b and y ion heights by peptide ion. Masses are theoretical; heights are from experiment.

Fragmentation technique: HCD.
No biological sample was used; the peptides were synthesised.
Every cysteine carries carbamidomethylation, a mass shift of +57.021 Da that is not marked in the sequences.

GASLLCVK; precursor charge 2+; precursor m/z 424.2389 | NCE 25
129.0659	23	b(2)+
147.1128	6	y(1)+
216.0979	14	b(3)+
246.1812	7	y(2)+
260.1516	1	y(4)++
316.6936	3	y(5)++
329.1819	2	b(4)+
360.2097	8	y(6)++
395.7282	1	y(7)++
406.2119	24	y(3)+
442.2660	1	b(5)+
519.2960	100	y(4)+
602.2966	1	b(6)+
632.3800	28	y(5)+
719.4120	81	y(6)+

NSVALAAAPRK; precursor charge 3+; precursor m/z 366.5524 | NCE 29
147.1128	6	y(1)+
200.6370	6	y(3)++
202.0822	12	b(2)+
236.1555	7	y(4)++
271.6741	9	y(5)++
301.1506	7	b(3)+
307.1927	39	y(6)++
363.7347	19	y(7)++
372.1878	4	b(4)+
399.2532	26	y(8)++
400.2667	60	y(3)+
448.7874	1	y(9)++
471.3038	41	y(4)+
542.3409	74	y(5)+
613.3780	100	y(6)+
726.4621	21	y(7)+
797.4992	12	y(8)+

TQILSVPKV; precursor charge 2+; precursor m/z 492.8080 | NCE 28
118.0863	2	y(1)+
230.1135	100	b(2)+
246.1812	5	y(2)+
321.7129	1	y(6)++
343.1976	17	b(3)+
343.2340	82	y(3)+
378.2549	1	y(7)++
434.2686	1	b(8)++
442.3024	7	y(4)+
456.2816	3	b(4)+
529.3344	19	y(5)+
543.3137	1	b(5)+
642.4185	33	y(6)+
755.5026	50	y(7)+
867.5298	2	b(8)+
883.5612	1	y(8)+

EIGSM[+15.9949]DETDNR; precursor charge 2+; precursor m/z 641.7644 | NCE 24
175.1190	12	y(1)+
243.1339	28	b(2)+
289.1619	57	y(2)+
300.1554	4	b(3)+
387.1874	2	b(4)+
404.1888	59	y(3)+
448.6743	24	y(7)++
492.1904	28	y(8)++
505.2365	66	y(4)+
520.7011	86	y(9)++
534.2228	2	b(5)+
577.2432	17	y(10)++
634.2791	27	y(5)+
749.3060	79	y(6)+
778.2924	2	b(7)+
879.3400	3	b(8)+
896.3414	30	y(7)+
983.3735	14	y(8)+
994.3670	8	b(9)+
1040.3949	100	y(9)+

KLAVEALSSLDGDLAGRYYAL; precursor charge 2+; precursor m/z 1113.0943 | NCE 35
132.1019	2	y(1)+
203.1390	3	y(2)+
242.1863	15	b(2)+
313.2234	36	b(3)+
412.2918	30	b(4)+
541.3344	23	b(5)+
612.3715	33	b(6)+
685.3668	6	y(5)+
725.4556	27	b(7)+
742.3882	24	y(6)+
812.4876	9	b(8)+
813.4254	26	y(7)+
899.5197	6	b(9)+
926.5094	84	y(8)+
1012.0284	3	b(19)++
1041.5364	6	y(9)+
1047.5470	5	b(20)++
1098.5579	100	y(10)+
1127.6306	5	b(11)+
1213.5848	25	y(11)+
1299.6791	5	b(13)+
1326.6688	10	y(12)+
1413.7009	17	y(13)+
1500.7329	23	y(14)+
1613.8170	4	y(15)+

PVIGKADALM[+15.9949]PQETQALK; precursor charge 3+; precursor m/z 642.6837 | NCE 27
147.1128	6	y(1)+
197.1284	37	b(2)+
260.1969	3	y(2)+
310.2125	6	b(3)+
331.2340	2	y(3)+
376.7187	2	b(8)++
409.2243	1	y(7)++
433.2607	11	b(9)++
457.7507	57	y(8)++
459.2926	2	y(4)+
495.3289	2	b(5)+
506.7784	35	b(10)++
531.2684	15	y(9)++
555.3048	1	b(11)++
560.3402	6	y(5)+
566.3661	1	b(6)+
619.3341	2	b(12)++
681.3930	3	b(7)+
683.8554	2	b(13)++
689.3828	9	y(6)+
734.3792	1	b(14)++
752.4301	14	b(8)+
780.4085	3	y(14)++
798.4085	2	b(15)++
808.9193	10	y(15)++
817.4414	7	y(7)+
865.4613	47	y(16)++
914.4942	100	y(8)+
914.9955	7	y(17)++
1012.5496	13	b(10)+
1061.5295	5	y(9)+
1174.6136	1	y(10)+

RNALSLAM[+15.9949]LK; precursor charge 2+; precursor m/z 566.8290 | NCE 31
147.1128	69	y(1)+
260.1969	59	y(2)+
271.1513	3	b(2)+
271.6559	1	b(5)++
328.1979	9	b(6)++
342.1884	4	b(3)+
363.7165	42	b(7)++
407.2323	22	y(3)+
437.2342	21	b(8)++
455.2725	15	b(4)+
478.2694	13	y(4)+
542.3045	22	b(5)+
591.3535	3	y(5)+
655.3886	48	b(6)+
678.3855	6	y(6)+
726.4257	100	b(7)+
862.5067	3	y(8)+
873.4611	73	b(8)+
976.5496	6	y(9)+
986.5452	34	b(9)+

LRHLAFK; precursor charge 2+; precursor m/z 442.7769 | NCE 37
147.1128	78	y(1)+
260.6714	32	b(4)++
270.1924	33	b(2)+
294.1812	43	y(2)+
296.1899	20	b(5)++
308.1843	1	y(5)++
365.2183	14	y(3)+
369.7241	1	b(6)++
386.2348	1	y(6)++
407.2514	100	b(3)+
478.3024	7	y(4)+
520.3354	47	b(4)+
591.3726	98	b(5)+
615.3613	4	y(5)+
738.4410	18	b(6)+
771.4624	2	y(6)+

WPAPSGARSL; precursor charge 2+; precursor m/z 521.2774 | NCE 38
132.1019	7	y(1)+
284.1393	8	b(2)+
344.1928	28	y(7)++
355.1765	21	b(3)+
452.2292	4	b(4)+
503.2936	10	y(5)+
590.3256	22	y(6)+
687.3784	100	y(7)+
758.4155	39	y(8)+
855.4683	62	y(9)+
910.4530	3	b(9)+

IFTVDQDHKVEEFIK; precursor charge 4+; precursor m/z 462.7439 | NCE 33
147.1128	53	y(1)+
260.1969	29	y(2)+
261.1598	16	b(2)+
407.2653	13	y(3)+
515.2900	35	y(8)++
536.3079	14	y(4)+
572.8035	9	y(9)++
636.8328	11	y(10)++
665.3505	16	y(5)+
694.3463	100	y(11)++
743.8804	51	y(12)++
764.4189	28	y(6)+
794.4043	26	y(13)++
794.8857	25	b(13)++
892.5139	24	y(7)+
1029.5728	10	y(8)+
1144.5997	8	y(9)+

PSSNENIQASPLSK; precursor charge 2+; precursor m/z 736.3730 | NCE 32
147.1128	14	y(1)+
185.0921	31	b(2)+
234.1448	49	y(2)+
272.1241	9	b(3)+
347.2289	8	y(3)+
386.1670	15	b(4)+
444.2816	100	y(4)+
515.2096	22	b(5)+
531.3137	47	y(5)+
602.3508	40	y(6)+
629.2526	18	b(6)+
644.3306	2	y(12)++
687.8466	2	y(13)++
730.4094	51	y(7)+
742.3366	19	b(7)+
843.4935	24	y(8)+
870.3952	7	b(8)+
941.4323	7	b(9)+
957.5364	34	y(9)+
1028.4644	11	b(10)+
1086.5790	13	y(10)+
1200.6219	11	y(11)+
1238.6012	3	b(12)+
1287.6539	23	y(12)+
1374.6859	25	y(13)+

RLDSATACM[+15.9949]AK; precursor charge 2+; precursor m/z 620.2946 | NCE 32
147.1128	66	y(1)+
218.1499	67	y(2)+
358.1903	19	b(7)++
365.1853	33	y(3)+
385.2194	78	b(3)+
438.2056	15	b(8)++
525.2159	15	y(4)+
543.2885	32	b(5)+
547.2419	16	b(10)++
644.3362	41	b(6)+
715.3734	100	b(7)+
855.3699	31	y(8)+
875.4040	74	b(8)+
1022.4394	34	b(9)+
1093.4764	46	b(10)+

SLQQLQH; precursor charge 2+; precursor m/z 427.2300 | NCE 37
156.0768	100	y(1)+
201.1234	18	b(2)+
284.1353	13	y(2)+
329.1819	4	b(3)+
397.2194	16	y(3)+
457.2405	1	b(4)+
525.2780	3	y(4)+
653.3365	3	y(5)+